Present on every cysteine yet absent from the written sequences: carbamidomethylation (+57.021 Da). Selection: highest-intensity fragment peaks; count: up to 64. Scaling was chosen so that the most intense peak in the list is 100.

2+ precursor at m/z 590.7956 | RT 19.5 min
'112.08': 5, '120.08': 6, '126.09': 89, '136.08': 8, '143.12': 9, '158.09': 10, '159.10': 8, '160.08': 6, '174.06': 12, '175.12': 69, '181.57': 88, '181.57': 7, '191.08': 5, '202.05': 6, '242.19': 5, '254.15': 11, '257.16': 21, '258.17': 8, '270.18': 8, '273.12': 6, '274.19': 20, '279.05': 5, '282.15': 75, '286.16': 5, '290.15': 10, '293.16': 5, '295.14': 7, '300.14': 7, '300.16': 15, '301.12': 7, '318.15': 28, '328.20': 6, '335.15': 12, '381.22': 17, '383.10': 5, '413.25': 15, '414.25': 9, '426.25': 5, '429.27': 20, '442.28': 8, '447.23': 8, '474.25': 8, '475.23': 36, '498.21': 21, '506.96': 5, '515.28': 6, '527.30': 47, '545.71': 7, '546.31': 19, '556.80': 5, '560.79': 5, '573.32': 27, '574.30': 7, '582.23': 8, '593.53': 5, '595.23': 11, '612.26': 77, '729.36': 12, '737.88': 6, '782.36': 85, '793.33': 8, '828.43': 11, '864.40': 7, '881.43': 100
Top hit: EK(ac)VK(ac)NYCR, 90%
Elemental formula: C50H81N15O16S
Explained intensity: 53%
Species: Saccharomyces cerevisiae
Order not fixed by the main ion series: E1-K2
Peak identities:
  175.12 y1
  335.15 y2
  498.21 y3
  612.26 y4
  782.36 y5
  881.43 y6
  300.16 b2
  158.09 y1-NH3
  595.23 y4-NH3
  864.40 y6-NH3
  282.15 b2-H2O
  381.22 b3-H2O
  828.43 b6-H2O
  242.19 int. K(ac)V-CO
  270.18 int. K(ac)V
  126.09 imm. K(ac)-NH3
  136.08 imm. Y
  143.12 imm. K(ac)

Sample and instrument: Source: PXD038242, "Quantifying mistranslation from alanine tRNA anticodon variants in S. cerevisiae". Species sampled: Saccharomyces cerevisiae. Bead-beating lysis, reduction/alkylation, LysC digestion (or Sulfo-NHS acetylation plus trypsin for Lys variants), C18 stage-tip desalting; C18 nanoLC 95-min gradient, Orbitrap Eclipse data-dependent HCD MS/MS. Proteins were cut into peptides with trypsin. These are HCD spectra acquired on Orbitrap Eclipse.